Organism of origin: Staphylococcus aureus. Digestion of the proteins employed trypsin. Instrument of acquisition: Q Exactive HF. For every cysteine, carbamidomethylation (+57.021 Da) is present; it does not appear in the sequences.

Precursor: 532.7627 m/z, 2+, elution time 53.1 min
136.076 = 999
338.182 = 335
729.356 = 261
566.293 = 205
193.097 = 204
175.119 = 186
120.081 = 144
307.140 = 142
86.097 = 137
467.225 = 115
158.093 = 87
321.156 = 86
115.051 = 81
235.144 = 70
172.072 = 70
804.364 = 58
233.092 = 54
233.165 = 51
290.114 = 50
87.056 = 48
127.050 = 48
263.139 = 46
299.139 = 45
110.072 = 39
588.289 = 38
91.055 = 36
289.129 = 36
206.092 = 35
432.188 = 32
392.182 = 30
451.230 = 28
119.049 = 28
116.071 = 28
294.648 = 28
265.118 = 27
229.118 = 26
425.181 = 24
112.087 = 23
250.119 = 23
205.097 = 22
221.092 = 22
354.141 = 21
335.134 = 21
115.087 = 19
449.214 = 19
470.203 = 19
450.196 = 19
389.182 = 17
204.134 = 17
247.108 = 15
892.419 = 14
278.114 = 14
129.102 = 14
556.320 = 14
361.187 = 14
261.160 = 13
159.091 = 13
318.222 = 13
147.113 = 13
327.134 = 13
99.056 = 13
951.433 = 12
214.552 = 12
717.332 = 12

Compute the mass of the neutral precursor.
1063.511 Da, which is the difference m/z − 1.00728 multiplied by 2.

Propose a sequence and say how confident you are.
{"LFSEHFER": 0.99}

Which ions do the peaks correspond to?
175.12 [y1] | 451.23 [y3] | 588.29 [y4] | 294.65 [y4^2] | 717.33 [y5] | 804.36 [y6] | 951.43 [y7] | 261.16 [b2] | 158.09 [y1-NH3] | 233.17 [a2] | 86.10 [Imm-L/I] | 110.07 [Imm-H] | 112.09 [Imm-R-NH3] | 120.08 [Imm-F]
Apparently also in the isolation window: GGGYYVEYR [z=2] - 115.05 [b2] | 172.07 [b3] | 335.13 [b4] | 338.18 [y2] | 467.23 [y3] | 566.29 [y4] | 729.36 [y5] | 892.42 [y6]